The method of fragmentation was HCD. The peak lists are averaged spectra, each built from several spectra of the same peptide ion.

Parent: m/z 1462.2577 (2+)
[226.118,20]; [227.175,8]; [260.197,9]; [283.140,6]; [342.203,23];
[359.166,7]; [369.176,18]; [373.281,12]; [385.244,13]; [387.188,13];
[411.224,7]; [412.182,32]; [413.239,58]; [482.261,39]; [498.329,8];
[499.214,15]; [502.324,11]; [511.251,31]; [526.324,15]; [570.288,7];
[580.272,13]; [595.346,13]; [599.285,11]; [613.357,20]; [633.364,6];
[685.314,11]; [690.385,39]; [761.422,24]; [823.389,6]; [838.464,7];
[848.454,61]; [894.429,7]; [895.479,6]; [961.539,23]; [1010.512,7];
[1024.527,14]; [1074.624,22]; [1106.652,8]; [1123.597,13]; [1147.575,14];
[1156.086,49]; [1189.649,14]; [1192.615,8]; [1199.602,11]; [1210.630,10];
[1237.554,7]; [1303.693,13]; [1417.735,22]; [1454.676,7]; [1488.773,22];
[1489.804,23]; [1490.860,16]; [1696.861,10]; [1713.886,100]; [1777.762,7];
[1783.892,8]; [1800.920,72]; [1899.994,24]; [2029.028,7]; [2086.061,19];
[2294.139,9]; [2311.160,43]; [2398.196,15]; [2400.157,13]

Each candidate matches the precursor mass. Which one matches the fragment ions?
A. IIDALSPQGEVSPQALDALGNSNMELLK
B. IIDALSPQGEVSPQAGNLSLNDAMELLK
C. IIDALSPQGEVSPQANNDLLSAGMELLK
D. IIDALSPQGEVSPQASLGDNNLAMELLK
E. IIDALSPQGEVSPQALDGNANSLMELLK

C

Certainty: near certain
Fragment assignments: 226.118 -> internal PQ; 227.175 -> b2; 260.197 -> y2; 283.140 -> internal PQG; 342.203 -> b3; 373.281 -> y3; 385.244 -> a4; 387.188 -> internal DALS; 412.182 -> internal PQGE; 413.239 -> b4; 498.329 -> a5; 502.324 -> y4; 511.251 -> internal PQGEV; 526.324 -> b5; 595.346 -> b6-H2O; 613.357 -> b6; 633.364 -> y5; 690.385 -> y6; 761.422 -> y7; 838.464 -> b8; 848.454 -> y8; 961.539 -> y9; 1024.527 -> b10; 1074.624 -> y10; 1123.597 -> b11; 1147.575 -> y22-NH3(2+); 1156.086 -> y22(2+); 1189.649 -> y11; 1192.615 -> b12-H2O; 1199.602 -> y23(2+); 1210.630 -> b12; 1303.693 -> y12; 1417.735 -> y13; 1488.773 -> y14; 1696.861 -> y16-NH3; 1713.886 -> y16; 1783.892 -> y17-NH3; 1800.920 -> y17; 1899.994 -> y18; 2029.028 -> y19; 2086.061 -> y20; 2294.139 -> y22-NH3; 2311.160 -> y22; 2398.196 -> y23